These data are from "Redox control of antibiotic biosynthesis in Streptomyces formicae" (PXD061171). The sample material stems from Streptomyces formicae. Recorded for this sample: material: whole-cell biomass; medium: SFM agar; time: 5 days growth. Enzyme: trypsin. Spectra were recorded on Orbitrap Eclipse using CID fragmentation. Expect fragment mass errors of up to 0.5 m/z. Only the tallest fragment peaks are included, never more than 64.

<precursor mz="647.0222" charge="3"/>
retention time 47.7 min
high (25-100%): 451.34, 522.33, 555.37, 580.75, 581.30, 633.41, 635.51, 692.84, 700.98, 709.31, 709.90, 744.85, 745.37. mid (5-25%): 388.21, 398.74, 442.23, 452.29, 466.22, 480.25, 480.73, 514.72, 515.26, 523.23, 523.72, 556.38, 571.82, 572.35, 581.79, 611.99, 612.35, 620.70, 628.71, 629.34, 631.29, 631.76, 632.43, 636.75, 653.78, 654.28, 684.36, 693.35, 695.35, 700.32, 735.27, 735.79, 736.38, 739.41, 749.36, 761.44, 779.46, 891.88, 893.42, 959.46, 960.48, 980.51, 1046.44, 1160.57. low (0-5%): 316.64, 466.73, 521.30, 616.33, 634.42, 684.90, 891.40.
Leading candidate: [+304.2071]-HLPSGYSNEQAK[+304.2071]
Probability: 0.99
Close rivals: none
PTMs: a TMTpro tag on the N-terminus and a TMTpro tag on K12 | Formula: C73[13C]14H137N19[15N]4O26 | Theoretical neutral mass: 1938.0456 Da | Backbone bonds with an ion: 9 of 11 | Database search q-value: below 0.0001 | Protein's organism: Streptomyces formicae | Measured neutral mass: 1938.045 Da | Stretches of unproven order: P3-S4, E9-Q10
Annotation: 451.34 [y1], 522.33 [y2], 779.46 [y4], 893.42 [y5], 980.51 [y6], 692.84 [y10++], 749.36 [y11++], 442.23 [b1], 555.37 [b2], 739.41 [b4], 398.74 [b5++], 959.46 [b6], 480.25 [b6++], 1046.44 [b7], 523.72 [b7++], 1160.57 [b8], 581.30 [b8++], 709.31 [b10++], 744.85 [b11++], 632.43 [y3-H2O], 633.41 [y3-NH3], 761.44 [y4-H2O], 514.72 [b7-H2O++], 571.82 [b8-H2O++], 700.32 [b10-H2O++], 452.29 [y1 isotope], 523.23 [y2 isotope], 556.38 [b2 isotope], 960.48 [b6 isotope]